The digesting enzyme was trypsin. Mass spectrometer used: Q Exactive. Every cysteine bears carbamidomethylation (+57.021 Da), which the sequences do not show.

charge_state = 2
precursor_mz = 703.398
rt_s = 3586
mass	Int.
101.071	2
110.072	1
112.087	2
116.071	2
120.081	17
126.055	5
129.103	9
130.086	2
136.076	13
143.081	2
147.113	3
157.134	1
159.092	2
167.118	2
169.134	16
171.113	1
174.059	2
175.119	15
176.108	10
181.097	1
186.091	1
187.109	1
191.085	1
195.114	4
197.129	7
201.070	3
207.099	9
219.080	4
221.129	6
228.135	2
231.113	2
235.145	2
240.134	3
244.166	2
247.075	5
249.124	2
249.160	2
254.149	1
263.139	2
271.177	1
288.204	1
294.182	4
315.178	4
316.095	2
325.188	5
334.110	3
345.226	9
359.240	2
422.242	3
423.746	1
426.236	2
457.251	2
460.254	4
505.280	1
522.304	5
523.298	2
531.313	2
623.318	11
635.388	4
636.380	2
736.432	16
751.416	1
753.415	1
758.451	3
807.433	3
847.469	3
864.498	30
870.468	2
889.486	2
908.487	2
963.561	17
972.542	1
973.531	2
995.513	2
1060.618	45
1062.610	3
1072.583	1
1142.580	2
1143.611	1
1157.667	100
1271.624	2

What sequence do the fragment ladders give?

With a charge of 2+, the precursor at m/z 703.398 amounts to 1404.781 Da as a neutral molecule.

y ladder, starting at 19.018 for water plus a proton, read from the C-terminus:
y1 175.119: +156.101 = R
y2 288.204: +113.085 = L/I
y3 359.240: +71.036 = A
y4 522.304: +163.064 = Y
y5 635.388: +113.084 = L/I
y6 736.432: +101.044 = T
y7 864.498: +128.066 = Q
y8 963.561: +99.063 = V
y9 1060.618: +97.057 = P
y10 1157.667: +97.049 = P
Spacing between the final y ion and MH+: 248.12 = maybe F + T; order not shown

Combined: (248.12 Da)PPVQTLYALR. These steps give only the mass of each gap. Mass does not tell L from I, so L stands for either.

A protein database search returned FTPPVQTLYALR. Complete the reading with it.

The gap of 248.12 is FT, calculated 248.116.
Its calculated mass is 1404.777 Da, and the precursor gives 1404.781.

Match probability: 99%
Ions assigned:
imm. Q: 101.071
imm. R-NH3: 112.087
imm. F: 120.081
imm. Y: 136.076
internal PP-CO: 167.118
internal PV-CO: 169.134
y1+: 175.119
internal PP: 195.114
internal PV: 197.129
a2+: 221.129
internal VQ: 228.135
b2-H2O+: 231.113
b2+: 249.124
y2-NH3+: 271.177
y2+: 288.204
internal PPV: 294.182
internal PVQ: 325.188
y3+: 359.240
internal PPVQ: 422.242
y7-H2O++: 423.746
internal PVQT: 426.236
y4-NH3+: 505.280
y4+: 522.304
y5+: 635.388
y6+: 736.432
y7-NH3+: 847.469
y7+: 864.498
y8+: 963.561
y9+: 1060.618
y10+: 1157.667
Probably co-isolated: MDSMDEKEFSTALYDVAR (3+, m/z 703.32): b2+ 247.075, b3+ 334.110, y3+ 345.226, y4+ 460.254, y5+ 623.318, y7+ 807.433, y8+ 908.487, y9+ 995.513, y10+ 1142.580, y11+ 1271.624